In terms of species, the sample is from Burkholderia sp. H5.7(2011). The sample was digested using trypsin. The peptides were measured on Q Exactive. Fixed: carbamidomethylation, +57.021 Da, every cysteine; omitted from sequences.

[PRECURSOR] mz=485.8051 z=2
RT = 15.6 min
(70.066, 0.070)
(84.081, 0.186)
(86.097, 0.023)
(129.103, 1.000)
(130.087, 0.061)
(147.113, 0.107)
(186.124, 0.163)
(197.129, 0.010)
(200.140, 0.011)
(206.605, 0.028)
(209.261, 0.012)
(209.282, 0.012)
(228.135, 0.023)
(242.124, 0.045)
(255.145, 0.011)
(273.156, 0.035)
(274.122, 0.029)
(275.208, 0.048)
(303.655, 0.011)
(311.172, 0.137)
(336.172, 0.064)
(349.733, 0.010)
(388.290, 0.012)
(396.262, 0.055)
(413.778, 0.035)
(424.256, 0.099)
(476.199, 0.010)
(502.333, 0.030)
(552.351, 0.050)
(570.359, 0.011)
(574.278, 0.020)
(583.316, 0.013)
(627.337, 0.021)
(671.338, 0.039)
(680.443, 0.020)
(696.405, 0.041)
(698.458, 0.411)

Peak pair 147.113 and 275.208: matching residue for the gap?
Gap: 128.095 | Match: lysine (K) | Residue mass: 128.095

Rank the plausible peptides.
SGKPVNIKK
Confidence: firm, 99%

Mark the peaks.
y1-H2O+ (129.103); y6+ (698.458); imm(K-NH3) (84.081); int PVN (311.172); y1+ (147.113); int PVNI (424.256); imm(P) (70.066); y1-NH3+ (130.087); int PVNIK (552.351); y2+ (275.208); b7+ (696.405); b3+ (273.156); y7++ (413.778); y4+ (502.333); imm(L/I) (86.097); b6+ (583.316); y3+ (388.290); b3-H2O+ (255.145); y6++ (349.733)

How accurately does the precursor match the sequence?
Theoretical m/z = 485.8058, thus error = -1.5 ppm.